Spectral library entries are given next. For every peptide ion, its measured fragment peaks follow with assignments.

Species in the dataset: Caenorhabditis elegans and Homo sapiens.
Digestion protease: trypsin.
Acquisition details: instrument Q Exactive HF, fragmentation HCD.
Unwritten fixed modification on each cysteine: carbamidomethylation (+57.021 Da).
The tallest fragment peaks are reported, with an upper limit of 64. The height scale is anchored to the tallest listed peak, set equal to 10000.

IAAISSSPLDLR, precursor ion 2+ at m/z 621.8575
• 86.097/10000 "imm. L/I"
• 101.071/848
• 102.055/1606
• 110.072/3525
• 120.081/6426
• 126.055/2260
• 129.103/1772
• 130.087/991
• 136.076/2344
• 138.055/1635
• 144.066/1553
• 147.113/2113
• 157.134/2725 "a2"
• 158.093/918 "y1-NH3"
• 159.076/1033
• 168.066/1091
• 175.119/3325 "y1"
• 185.129/3745 "b2"
• 186.074/1606
• 187.071/1222
• 187.144/1108
• 197.128/845
• 201.124/6128
• 203.103/2457
• 204.087/1357
• 211.144/627
• 215.139/1698
• 223.156/1998
• 229.117/1118
• 231.097/1995
• 235.118/611
• 243.134/1648
• 246.181/1006
• 251.150/1558
• 256.166/2236 "b3"
• 263.103/886
• 278.150/1006
• 286.145/781
• 288.203/2478 "y2"
• 296.162/668
• 303.178/1569
• 314.172/858
• 328.168/630
• 347.183/747
• 359.212/685
• 376.186/1241
• 450.247/2769
• 486.736/663
• 522.255/891
• 522.753/912
• 563.333/942
• 587.363/1008
• 664.381/1239
• 758.455/1693
• 787.434/901 "y7"
• 807.443/1127
• 815.472/634
• 871.537/812
• 874.465/2479 "y8"
• 987.557/632 "y9"
• 999.604/700
• 1043.503/959
• 1056.516/624
• 1058.582/825 "y10"
Confidence: 99%

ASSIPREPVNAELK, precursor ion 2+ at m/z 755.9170
• 110.072/2558
• 120.081/1346
• 129.103/7641 "y1-H2O"
• 130.087/4915 "y1-NH3"
• 136.062/1357
• 147.113/9251 "y1"
• 152.057/1191
• 157.134/1313
• 159.077/1380 "b2"
• 169.098/1302
• 173.128/1335
• 175.119/3482
• 185.129/1847
• 201.124/1547
• 204.135/1481
• 215.140/1132
• 228.098/4027 "b3-H2O"
• 231.113/1175
• 242.151/1364
• 242.187/1209 "y2-H2O"
• 244.165/2850
• 246.109/1217 "b3"
• 249.124/1870
• 260.197/7714 "y2"
• 313.187/1657
• 331.199/1218
• 336.148/1730
• 341.183/1668 "b4-H2O"
• 371.229/1509 "y3-H2O"
• 396.226/2571
• 397.230/3118
• 441.211/2476
• 484.254/1969
• 494.235/1643
• 509.309/2010
• 510.314/4103
• 512.247/4647
• 526.282/1831 "b10²⁺"
• 576.821/1977 "y10²⁺"
• 606.278/2132
• 609.380/1874
• 663.845/2341
• 693.367/1268 "internal PREPVN"
• 699.362/1586
• 730.425/1418
• 737.383/1374
• 741.391/1854 "b7"
• 746.913/2242 "prec-H2O²⁺"
• 764.402/1267
• 863.385/1358
• 867.486/2200
• 893.454/2213
• 937.501/2055
• 954.517/2427
• 1051.554/1572 "b10"
• 1094.599/1777 "a11"
• 1122.596/1806 "b11"
• 1152.622/2716
• 1223.638/3181 "a12"
• 1251.634/10000 "b12"
• 1252.615/2262
• 1326.678/1252
• 1336.714/1356
• 1364.717/1984 "b13"
Confidence: 99%

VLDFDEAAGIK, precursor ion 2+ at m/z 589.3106
• 84.045/1196 "imm. E-H2O"
• 84.082/1726 "imm. K-NH3"
• 86.097/10000 "imm. L/I"
• 101.072/1251 "internal AG-CO"
• 102.056/1164 "imm. E"
• 110.072/2415
• 120.081/3616 "imm. F"
• 128.107/643
• 129.066/536 "internal AG"
• 129.102/3267 "y1-H2O"
• 130.050/584
• 130.087/1837 "y1-NH3"
• 136.062/484
• 136.076/2325
• 141.102/481
• 143.118/1405 "internal GI-CO"
• 147.077/942
• 147.113/3311 "y1"
• 157.134/747
• 169.097/678
• 169.133/647
• 171.113/698 "internal GI"
• 173.129/3132
• 175.119/1382
• 183.113/1729
• 183.150/951
• 185.129/608
• 185.165/6582 "a2"
• 187.108/573
• 187.144/501
• 197.128/489
• 199.108/622
• 199.180/685
• 200.103/503 "internal AAG"
• 200.139/555
• 201.124/2896 "internal LD-CO"
• 213.160/1929 "b2"
• 215.139/533
• 226.119/784
• 227.103/975
• 229.118/786 "internal LD"
• 235.117/647
• 246.180/468
• 251.150/468
• 260.197/1643 "y2"
• 268.166/513
• 282.180/888
• 283.143/610
• 285.155/621
• 316.113/529 "internal DEA"
• 317.219/1165 "y3"
• 328.189/728 "b3"
• 346.151/2937
• 388.255/980 "y4"
• 459.293/648 "y5"
• 478.267/771
• 571.266/451
• 703.366/826 "y7"
• 813.504/715
• 850.431/1140 "y8"
• 877.487/889
• 912.553/477
• 965.462/2346 "y9"
• 1078.554/529 "y10"
Confidence: 99%

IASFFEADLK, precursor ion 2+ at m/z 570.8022
• 84.045/510 "imm. E-H2O"
• 84.082/966 "imm. K-NH3"
• 86.097/10000 "imm. L/I"
• 101.072/518
• 102.056/898 "imm. E"
• 110.072/2272
• 119.086/342
• 120.081/3174 "imm. F"
• 129.103/1830 "y1-H2O"
• 130.086/979 "y1-NH3"
• 136.076/1310
• 137.096/415
• 139.021/1135
• 147.113/1707 "y1"
• 157.134/3115 "a2"
• 166.061/687
• 169.134/899
• 171.149/690
• 175.119/917
• 180.064/408
• 183.149/424
• 185.129/2124 "b2"
• 185.165/339
• 187.144/441
• 197.127/537
• 201.124/469
• 207.113/1354 "internal SF-CO"
• 214.087/574
• 215.139/464
• 216.124/349
• 217.134/522
• 235.107/663 "internal SF"
• 240.135/547
• 245.128/490
• 251.151/478
• 253.064/378
• 253.093/494
• 254.149/378 "b3-H2O"
• 260.197/1537 "y2"
• 272.162/449 "b3"
• 277.118/591 "internal FE"
• 343.172/508
• 344.175/707
• 353.219/359
• 355.185/547
• 356.194/972
• 375.223/457 "y3"
• 417.671/455
• 424.255/488
• 446.265/629 "y4"
• 456.259/516
• 457.262/1531
• 463.183/585 "internal FEAD"
• 474.715/399
• 505.183/519
• 523.228/623
• 524.214/343
• 542.351/1570
• 575.303/646 "y5"
• 722.377/1141 "y6"
• 758.414/375
• 956.473/1082 "y8"
• 973.509/354
• 1027.511/583 "y9"
Confidence: 99%

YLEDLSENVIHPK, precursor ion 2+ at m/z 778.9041
• 110.072/3298 "imm. H"
• 116.071/991
• 120.081/8633
• 129.066/1071
• 129.102/3892 "y1-H2O"
• 130.086/1997 "y1-NH3"
• 131.118/1058
• 133.043/5991
• 136.076/10000 "imm. Y"
• 143.118/1292
• 147.113/3750 "y1"
• 152.071/1038
• 157.134/1788
• 158.093/1229
• 166.061/1115
• 169.133/981
• 171.113/1105
• 175.119/5576
• 178.065/1512
• 181.062/853
• 183.113/827
• 183.149/1443
• 185.092/844
• 185.129/1047
• 185.165/922
• 197.129/1383
• 198.088/868
• 199.180/1425
• 200.104/964
• 201.124/1093
• 211.145/942
• 212.103/913
• 213.087/1003
• 215.139/1372
• 226.119/1260
• 227.176/1410
• 235.120/1075
• 240.135/1162
• 242.150/2041
• 243.135/1035
• 244.165/2003 "y2"
• 249.160/4717 "a2"
• 251.151/2324
• 259.177/1247
• 267.150/2111
• 277.154/2465 "b2"
• 281.125/835
• 288.204/1725
• 289.097/3713
• 331.147/853
• 358.164/812 "internal LED"
• 359.080/944
• 381.226/1464 "y3"
• 390.145/1241
• 402.182/1427
• 450.178/3240
• 613.245/1029
• 680.338/955
• 728.310/803
• 810.365/1638
• 836.452/844
• 892.371/898
• 923.498/1068 "y8"
• 1280.651/1533 "y11"
Confidence: 99%

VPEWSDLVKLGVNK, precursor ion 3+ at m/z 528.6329
• 110.072/2373
• 120.081/8867
• 127.086/1094
• 129.102/10000 "y1-H2O"
• 130.066/1409
• 130.087/4353 "y1-NH3"
• 132.081/959
• 136.076/2235
• 141.066/1003
• 143.118/897
• 147.113/5249 "y1"
• 155.081/1223
• 157.060/1180
• 158.093/2400
• 159.078/1170
• 159.092/4001 "imm. W"
• 169.134/2150 "a2"
• 171.113/920
• 175.119/2161
• 183.149/2603
• 185.165/1266
• 186.087/2496
• 197.129/2512 "b2"
• 199.108/4250
• 199.181/912
• 201.123/1747
• 207.113/988
• 210.056/1692
• 211.144/1742
• 213.160/916
• 214.119/935
• 215.138/1088
• 226.119/1757
• 227.102/6733
• 228.134/2030
• 229.118/1436
• 229.155/8218
• 230.077/1047
• 233.165/2776
• 243.136/914
• 244.131/1198 "y2-NH3"
• 254.150/997
• 260.197/1627
• 261.158/3335 "y2"
• 268.166/1815
• 288.136/1164
• 301.115/1561
• 301.228/1903
• 343.161/1011
• 344.139/1076
• 413.181/1400 "internal PEW"
• 415.158/1440
• 417.244/2227 "y4"
• 495.610/2305 "y13³⁺"
• 511.218/1622
• 530.331/2791 "y5"
• 536.822/1086 "y10²⁺"
• 615.247/1348
• 629.860/2030 "y11²⁺"
• 658.424/3203 "y6"
• 694.383/1919 "y12²⁺"
• 757.495/1383 "y7"
• 985.597/1271 "y9"
• 1072.642/1193 "y10"
Confidence: 99%